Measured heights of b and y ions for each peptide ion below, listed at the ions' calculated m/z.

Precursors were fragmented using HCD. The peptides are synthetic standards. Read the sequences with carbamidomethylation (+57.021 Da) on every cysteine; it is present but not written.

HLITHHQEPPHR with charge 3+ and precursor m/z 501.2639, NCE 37
#1 506.283 <999> <y4>
#2 251.150 <470> <b2>
#3 763.385 <430> <y6>
#4 175.119 <330> <y1>
#5 450.725 <330> <y7++>
#6 900.443 <320> <y7>
#7 635.326 <200> <y5>
#8 602.341 <160> <b5>
#9 626.321 <90> <y10++>
#10 465.282 <80> <b4>
#11 409.231 <70> <y3>
#12 434.233 <70> <b7++>
#13 519.255 <60> <y8++>
#14 682.863 <60> <y11++>
#15 364.234 <50> <b3>
#16 569.779 <50> <y9++>

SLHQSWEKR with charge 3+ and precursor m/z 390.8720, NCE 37
#1 175.119 <999> <y1>
#2 303.214 <909> <y2>
#3 432.257 <370> <y3>
#4 705.368 <350> <y5>
#5 833.426 <260> <y6>
#6 618.336 <140> <y4>
#7 201.123 <110> <b2>
#8 338.182 <110> <b3>
#9 485.746 <70> <y7++>
#10 466.241 <60> <b4>
#11 417.217 <50> <y6++>
#12 309.672 <30> <y4++>

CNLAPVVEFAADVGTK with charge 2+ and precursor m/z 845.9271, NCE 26
#1 1232.652 <999> <y12>
#2 388.165 <619> <b3>
#3 459.202 <360> <b4>
#4 275.081 <270> <b2>
#5 1303.689 <190> <y13>
#6 937.463 <100> <y9>
#7 616.830 <90> <y12++>
#8 1036.531 <80> <y10>
#9 808.420 <50> <y8>
#10 661.352 <40> <y7>
#11 305.182 <30> <y3>
#12 404.250 <30> <y4>
#13 519.277 <30> <y5>
#14 590.314 <30> <y6>
#15 1416.773 <30> <y14>
#16 652.348 <20> <y13++>
#17 754.392 <20> <b7>
#18 1135.599 <20> <y11>

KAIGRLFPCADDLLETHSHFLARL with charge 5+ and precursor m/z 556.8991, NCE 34
#1 672.840 <999> <b12++>
#2 605.820 <799> <y10++>
#3 662.362 <749> <y11++>
#4 541.299 <539> <y9++>
#5 490.775 <350> <y8++>
#6 522.295 <340> <b9++>
#7 843.484 <280> <y7>
#8 393.753 <250> <b7++>
#9 472.324 <240> <y4>
#10 619.393 <230> <y5>
#11 786.498 <220> <b7>
#12 359.240 <210> <y3>
#13 557.813 <210> <b10++>
#14 756.452 <210> <y6>
#15 615.327 <200> <b11++>
#16 729.382 <200> <b13++>
#17 442.279 <140> <b8++>
#18 718.904 <100> <y12++>
#19 132.102 <90> <y1>
#20 422.245 <90> <y7++>
#21 776.418 <80> <y13++>
#22 200.139 <60> <b2>
#23 441.910 <60> <y11+++>
#24 833.931 <60> <y14++>
#25 288.203 <50> <y2>
#26 378.729 <50> <y6++>
#27 980.542 <50> <y8>
#28 313.223 <40> <b3>
#29 361.202 <40> <y9+++>
#30 310.200 <30> <y5++>
#31 639.430 <30> <b6>
#32 869.450 <30> <y15++>
#33 1081.590 <30> <y9>
#34 327.519 <20> <y8+++>
#35 348.532 <20> <b9+++>
#36 404.216 <20> <y10+++>
#37 526.346 <20> <b5>
#38 665.663 <20> <y17+++>
#39 721.365 <20> <b19+++>
#40 320.219 <10> <b6++>
#41 479.605 <10> <y12+++>
#42 567.299 <10> <b15+++>
#43 785.924 <10> <b14++>
#44 1210.633 <10> <y10>

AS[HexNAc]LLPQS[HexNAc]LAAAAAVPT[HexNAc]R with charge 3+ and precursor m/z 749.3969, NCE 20
#1 576.299 <999> <y3>
#2 675.367 <170> <y4>
#3 746.404 <170> <y5>
#4 817.441 <110> <y6>
#5 588.324 <80> <b4>
#6 829.933 <40> <y13++>
#7 1030.553 <40> <y9>
#8 888.479 <30> <y7>
#9 959.516 <30> <y8>

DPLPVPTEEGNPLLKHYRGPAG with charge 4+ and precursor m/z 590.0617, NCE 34
#1 604.849 <999> <y11++>
#2 612.651 <779> <y17+++>
#3 213.087 <769> <b2>
#4 522.292 <649> <b5>
#5 757.374 <639> <y7>
#6 326.171 <629> <b3>
#7 918.474 <629> <y17++>
#8 690.381 <589> <y13++>
#9 754.902 <480> <y14++>
#10 819.423 <440> <y15++>
#11 620.315 <370> <y6>
#12 423.224 <350> <b4>
#13 869.947 <320> <y16++>
#14 885.469 <300> <y8>
#15 379.191 <190> <y7++>
#16 661.870 <190> <y12++>
#17 403.568 <180> <y11+++>
#18 998.553 <140> <y9>
#19 457.252 <120> <y5>
#20 556.322 <110> <y10++>
#21 443.238 <100> <y8++>
#22 619.345 <90> <b6>
#23 849.435 <90> <b8>
#24 244.129 <80> <y3>
#25 499.780 <80> <y9++>
#26 720.393 <80> <b7>
#27 1208.690 <70> <y11>
#28 301.151 <50> <y4>
#29 580.301 <40> <y16+++>
#30 645.674 <40> <y18+++>
#31 686.365 <40> <b18+++>
#32 761.402 <30> <b21+++>
#33 147.076 <20> <y2>
#34 634.332 <20> <b17+++>

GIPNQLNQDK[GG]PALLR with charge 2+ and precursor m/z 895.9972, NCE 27
#1 810.944 <999> <y13++>
#2 569.377 <170> <y5>
#3 1168.643 <140> <y9>
#4 1281.727 <80> <y10>
#5 926.542 <60> <y7>
#6 1054.600 <50> <y8>
#7 175.119 <30> <y1>
#8 288.203 <30> <y2>
#9 762.418 <30> <y12++>
#10 510.267 <20> <b5>
#11 623.351 <20> <b6>
#12 705.397 <20> <y11++>
#13 1222.617 <20> <b10>
#14 1409.786 <20> <y11>
#15 1523.829 <20> <y12>
#16 401.287 <10> <y3>
#17 867.487 <10> <y14++>
#18 1620.882 <10> <y13>

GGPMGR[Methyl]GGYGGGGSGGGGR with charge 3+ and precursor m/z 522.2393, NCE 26
#1 611.787 <999> <y15++>
#2 677.307 <479> <y16++>
#3 403.205 <395> <y5>
#4 490.237 <250> <y6>
#5 725.834 <250> <y17++>
#6 718.323 <229> <y10>
#7 212.103 <208> <b3>
#8 547.258 <208> <y7>
#9 604.280 <187> <y8>
#10 847.388 <187> <b9>
#11 661.301 <167> <y9>
#12 346.183 <125> <y4>
#13 245.622 <104> <y6++>
#14 904.409 <104> <b10>
#15 359.665 <83> <y10++>
#16 481.219 <83> <b11++>
#17 684.325 <83> <b8>
#18 961.431 <83> <b11>
#19 115.050 <62> <b2>
#20 452.708 <62> <b10++>
#21 509.730 <62> <b12++>
#22 538.241 <62> <b13++>
#23 581.757 <62> <b14++>
#24 583.276 <62> <y14++>
#25 331.154 <42> <y9++>
#26 424.198 <42> <b9++>
#27 441.197 <42> <y11++>
#28 1018.452 <42> <b12>
#29 1075.474 <42> <b13>
#30 274.133 <21> <y7++>
#31 302.644 <21> <y8++>
#32 570.282 <21> <b6>

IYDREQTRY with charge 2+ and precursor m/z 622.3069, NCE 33
#1 426.720 <999> <y6++>
#2 531.770 <410> <b8++>
#3 696.331 <200> <y5>
#4 567.289 <170> <y4>
#5 906.432 <160> <b7>
#6 484.233 <140> <y7++>
#7 677.325 <140> <b5>
#8 565.765 <100> <y8++>
#9 182.081 <90> <y1>
#10 805.384 <90> <b6>
#11 277.155 <80> <b2>
#12 548.283 <80> <b4>
#13 338.182 <60> <y2>

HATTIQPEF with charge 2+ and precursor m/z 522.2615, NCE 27
#1 652.341 <999> <b6>
#2 392.182 <869> <y3>
#3 166.086 <430> <y1>
#4 524.283 <310> <b5>
#5 878.437 <140> <b8>
#6 209.103 <120> <b2>
#7 326.674 <120> <b6++>
#8 411.199 <120> <b4>
#9 310.151 <50> <b3>
#10 295.129 <40> <y2>
#11 262.645 <30> <b5++>
#12 439.722 <10> <b8++>

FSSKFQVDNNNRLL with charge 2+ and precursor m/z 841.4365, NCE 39
#1 743.416 <999> <y6>
#2 1232.638 <739> <y10>
#3 1085.570 <539> <y9>
#4 957.511 <519> <y8>
#5 858.443 <500> <y7>
#6 597.303 <180> <b5>
#7 235.108 <140> <b2>
#8 450.235 <130> <b4>
#9 629.373 <120> <y5>
#10 515.330 <110> <y4>
#11 401.287 <100> <y3>
#12 1447.765 <60> <y12>
#13 1360.733 <50> <y11>
#14 245.186 <20> <y2>
#15 322.140 <20> <b3>
#16 680.870 <20> <y11++>